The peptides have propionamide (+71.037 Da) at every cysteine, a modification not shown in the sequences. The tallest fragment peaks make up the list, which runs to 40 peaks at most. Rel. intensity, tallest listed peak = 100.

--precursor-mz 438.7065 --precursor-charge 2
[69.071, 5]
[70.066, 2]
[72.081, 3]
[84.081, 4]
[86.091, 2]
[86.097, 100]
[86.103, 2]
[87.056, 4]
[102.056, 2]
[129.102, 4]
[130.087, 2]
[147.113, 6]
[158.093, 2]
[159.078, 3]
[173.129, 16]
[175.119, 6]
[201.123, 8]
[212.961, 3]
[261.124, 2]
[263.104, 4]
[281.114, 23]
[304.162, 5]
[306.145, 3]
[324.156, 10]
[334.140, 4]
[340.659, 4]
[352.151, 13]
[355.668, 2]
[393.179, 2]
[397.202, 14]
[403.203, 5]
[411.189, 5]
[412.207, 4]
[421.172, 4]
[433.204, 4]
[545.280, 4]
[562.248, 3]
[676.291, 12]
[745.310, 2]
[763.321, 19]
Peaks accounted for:
* 175.119 = y_1 +R
* 304.162 = y_2 +E
* 433.204 = y_3 +E
* 562.248 = y_4 +E
* 676.291 = y_5 +N
* 763.321 = y_6 +S
* 201.123 = b_2 +IS
* 158.093 = y_1-NH3
* 745.310 = y_6-H2O
* 173.129 = a_2
* 86.097 = Imm-L/I
* 87.056 = Imm-N
* 102.056 = Imm-E
Peptide call: ISNEEER
Posterior probability: 0.99
Precursor mass error: -0.0 ppm
Intensity explained: 57%
Bond coverage: 6 of 6
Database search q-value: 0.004
Species: Bos taurus
Order not shown by the fragments: none

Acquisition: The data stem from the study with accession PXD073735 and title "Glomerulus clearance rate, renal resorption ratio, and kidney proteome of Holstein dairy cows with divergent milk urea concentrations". Sample species: Bos taurus. Recorded for this sample: strain: German Holstein; material: kidney cortex and medulla; medium: total mixed ration, 15% crude protein. The proteins had been digested by trypsin. Mass spectrometer: Q Exactive HF.